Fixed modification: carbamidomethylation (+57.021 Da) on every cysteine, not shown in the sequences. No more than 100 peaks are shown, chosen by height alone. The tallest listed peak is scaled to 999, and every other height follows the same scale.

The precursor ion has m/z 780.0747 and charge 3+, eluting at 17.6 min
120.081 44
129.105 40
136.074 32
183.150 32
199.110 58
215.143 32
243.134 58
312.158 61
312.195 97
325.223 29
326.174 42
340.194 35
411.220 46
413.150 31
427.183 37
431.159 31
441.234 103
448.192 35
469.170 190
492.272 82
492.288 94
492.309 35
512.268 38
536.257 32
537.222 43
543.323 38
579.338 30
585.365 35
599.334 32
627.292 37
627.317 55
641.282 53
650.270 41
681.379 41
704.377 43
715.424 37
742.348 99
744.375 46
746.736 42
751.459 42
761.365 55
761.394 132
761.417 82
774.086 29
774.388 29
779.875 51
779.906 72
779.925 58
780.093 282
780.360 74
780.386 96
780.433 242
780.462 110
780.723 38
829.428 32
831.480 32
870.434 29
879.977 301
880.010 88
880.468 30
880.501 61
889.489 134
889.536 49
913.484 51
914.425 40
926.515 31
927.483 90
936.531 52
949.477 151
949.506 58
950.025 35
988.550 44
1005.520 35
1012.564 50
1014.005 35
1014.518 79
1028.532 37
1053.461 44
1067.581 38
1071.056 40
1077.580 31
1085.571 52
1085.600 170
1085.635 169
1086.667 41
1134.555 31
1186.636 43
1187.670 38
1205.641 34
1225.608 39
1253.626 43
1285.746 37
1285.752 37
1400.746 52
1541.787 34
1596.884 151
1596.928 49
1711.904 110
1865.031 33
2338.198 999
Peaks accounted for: 120.08 = Imm-F, 199.11 = b2, 312.16 = DPV internal, 312.20 = b3, 325.22 = PVK internal, 413.15 = EWD-H2O internal, 427.18 = DPVD internal, 431.16 = EWD internal, 441.23 = b4, 492.29 = y4, 627.32 = b5, 704.38 = y6, 742.35 = b6, 744.38 = y7-NH3, 761.39 = y7, 774.09 = precursor-H2O^3, 774.39 = precursor-NH3^3, 889.49 = y8, 949.51 = y17^2, 988.55 = y9, 1005.52 = y18-NH3^2, 1067.58 = y10-H2O, 1085.60 = y10, 1134.56 = b10-H2O, 1186.64 = y11, 1225.61 = a11, 1253.63 = b11, 1285.75 = y12, 1400.75 = y13, 1596.88 = y15, 1711.90 = y16
Peptide call: TPIEWDPVDVTPVKGPDGIFR, probability 99%
PTMs: none
Theoretical neutral mass: 2337.2005 Da
Share of listed intensity explained: 28%
Bond coverage: 14 of 20
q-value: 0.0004
Precursor neutral mass: 2337.202 Da

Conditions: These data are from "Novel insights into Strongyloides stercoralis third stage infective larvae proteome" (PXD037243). The sample derives from Strongyloides stercoralis. Digest: trypsin. Instrument | TripleTOF 5600.